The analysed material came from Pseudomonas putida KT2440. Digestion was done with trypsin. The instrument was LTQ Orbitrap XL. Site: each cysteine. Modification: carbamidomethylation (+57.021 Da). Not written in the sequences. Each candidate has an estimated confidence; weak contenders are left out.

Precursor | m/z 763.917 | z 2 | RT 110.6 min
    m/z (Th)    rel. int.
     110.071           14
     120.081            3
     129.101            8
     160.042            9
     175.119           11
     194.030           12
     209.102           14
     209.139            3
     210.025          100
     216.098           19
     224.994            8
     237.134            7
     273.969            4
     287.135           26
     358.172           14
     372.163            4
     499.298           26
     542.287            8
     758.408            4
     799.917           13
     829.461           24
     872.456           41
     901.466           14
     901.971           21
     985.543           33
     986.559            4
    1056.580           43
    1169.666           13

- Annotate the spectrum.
  175.119 (y1); 499.298 (y4); 872.456 (y8); 985.543 (y9); 1056.580 (y10); 1169.666 (y11); 216.098 (b2); 287.135 (b3); 358.172 (b4)

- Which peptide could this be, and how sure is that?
  TNAALAINSTAPLNR, almost certain, 99%

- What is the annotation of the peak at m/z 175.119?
  You are looking at y1 at m/z 175.119, which corresponds to the last residue (R), charge 1+.

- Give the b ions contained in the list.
  b2, b3 and b4.

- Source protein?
  DUF4917 domain-containing protein (PP_1406, Q88N10), residues 84 to 98.